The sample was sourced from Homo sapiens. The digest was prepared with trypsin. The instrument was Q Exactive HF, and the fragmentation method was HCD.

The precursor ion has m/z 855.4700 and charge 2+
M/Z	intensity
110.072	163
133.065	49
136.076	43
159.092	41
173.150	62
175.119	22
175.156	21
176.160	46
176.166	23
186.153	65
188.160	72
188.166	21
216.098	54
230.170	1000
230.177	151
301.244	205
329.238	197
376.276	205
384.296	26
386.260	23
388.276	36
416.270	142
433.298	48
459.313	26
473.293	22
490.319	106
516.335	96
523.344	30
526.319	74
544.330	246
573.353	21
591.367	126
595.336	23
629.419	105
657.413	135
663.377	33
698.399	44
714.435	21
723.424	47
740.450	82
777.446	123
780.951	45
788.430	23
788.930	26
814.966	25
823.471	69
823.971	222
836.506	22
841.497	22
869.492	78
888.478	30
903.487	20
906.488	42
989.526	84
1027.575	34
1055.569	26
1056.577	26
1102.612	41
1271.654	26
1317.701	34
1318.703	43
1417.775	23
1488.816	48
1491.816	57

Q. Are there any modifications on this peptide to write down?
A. Yes, the peptide is modified: a TMT 6/10/11-plex tag on the N-terminus, oxidation on M5 and a TMT 6/10/11-plex tag on K10.

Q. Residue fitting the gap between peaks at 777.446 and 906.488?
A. The residue mass of glutamate (E) is 129.043, which matches the gap of 129.042.

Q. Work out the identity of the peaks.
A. {"W immonium": 159.092, "whole tag": 230.170, "a1": 301.244, "b1": 329.238, "y1": 376.276, "a2": 388.276, "b2": 416.270, "y2-17": 473.293, "y2": 490.319, "a3": 516.335, "b3-18": 526.319, "b3": 544.330, "y3-18": 573.353, "y3": 591.367, "a4": 629.419, "b4": 657.413, "b5-64": 740.450, "y4": 777.446, "prec-64^2": 823.471, "b6-64": 869.492, "y5-18": 888.478, "y5": 906.488, "y6-64": 989.526, "b7-64": 1055.569, "b7-64 isotope": 1056.577, "y7-64": 1102.612, "y9-64": 1317.701, "y9-64 isotope": 1318.703}

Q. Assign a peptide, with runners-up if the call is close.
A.
#1 (tmt)-VSQLM(ox)EWTNK(tmt) | 99%

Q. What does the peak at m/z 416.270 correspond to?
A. Peak at m/z 416.270, assigned b2: the first 2 residues (VS), charge 1+.

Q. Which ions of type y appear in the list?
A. y1, y2, y3, y4 and y5.

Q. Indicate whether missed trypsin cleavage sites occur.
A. No missed sites.

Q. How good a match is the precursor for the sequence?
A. The theoretical value, m/z 855.4685, yields a relative error of +1.8 ppm.